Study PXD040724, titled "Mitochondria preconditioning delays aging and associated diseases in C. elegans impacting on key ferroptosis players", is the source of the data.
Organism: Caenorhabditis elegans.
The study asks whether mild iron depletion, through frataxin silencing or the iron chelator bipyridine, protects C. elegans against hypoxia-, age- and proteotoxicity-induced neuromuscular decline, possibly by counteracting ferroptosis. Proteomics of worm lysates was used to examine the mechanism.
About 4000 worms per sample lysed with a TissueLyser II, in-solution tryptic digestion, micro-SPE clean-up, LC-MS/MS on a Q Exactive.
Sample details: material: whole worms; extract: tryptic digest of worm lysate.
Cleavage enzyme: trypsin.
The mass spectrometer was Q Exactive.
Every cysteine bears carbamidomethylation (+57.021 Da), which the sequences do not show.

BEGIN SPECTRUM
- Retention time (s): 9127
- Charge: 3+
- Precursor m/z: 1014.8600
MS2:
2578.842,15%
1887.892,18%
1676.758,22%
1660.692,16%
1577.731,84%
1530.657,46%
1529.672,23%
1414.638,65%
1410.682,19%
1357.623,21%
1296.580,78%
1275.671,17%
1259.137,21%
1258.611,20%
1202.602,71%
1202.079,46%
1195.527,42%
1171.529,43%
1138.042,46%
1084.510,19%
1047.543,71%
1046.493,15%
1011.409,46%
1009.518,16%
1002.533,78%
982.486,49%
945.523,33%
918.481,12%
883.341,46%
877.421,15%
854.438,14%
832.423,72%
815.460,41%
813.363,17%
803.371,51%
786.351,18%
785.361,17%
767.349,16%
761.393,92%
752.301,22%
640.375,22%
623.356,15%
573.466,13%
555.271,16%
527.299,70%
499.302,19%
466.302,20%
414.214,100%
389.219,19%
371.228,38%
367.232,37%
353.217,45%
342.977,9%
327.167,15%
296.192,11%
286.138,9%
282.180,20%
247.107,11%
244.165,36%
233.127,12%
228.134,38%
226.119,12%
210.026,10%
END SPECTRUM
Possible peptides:
1) AIVSLPQTTPSEIQPAITALQMCCTSPK: 0.90
Molecular formula: C130H220N34O43S3
Monoisotopic mass: 3041.5236 Da
Explained intensity: 24%
Backbone bonds with an ion: 8 of 27
Protein: Probable coatomer subunit gamma (copg-1, Q22498)
Position in protein: 268-295
Measured neutral mass: 3041.558 Da
Order not shown by the fragments: A1-S4, L5-Q14, P15-I17, A19-L20, C23-S26, P27-K28
Fragment ions:
244.165	y2
282.180	internal-PAI
286.138	internal-TPS
327.167	internal-PQT
353.217	b4-H2O
371.228	b4
466.302	b5-H2O
752.301	y6
883.341	y7
1011.409	y8
1195.527	y10
1296.580	y11
1577.731	y14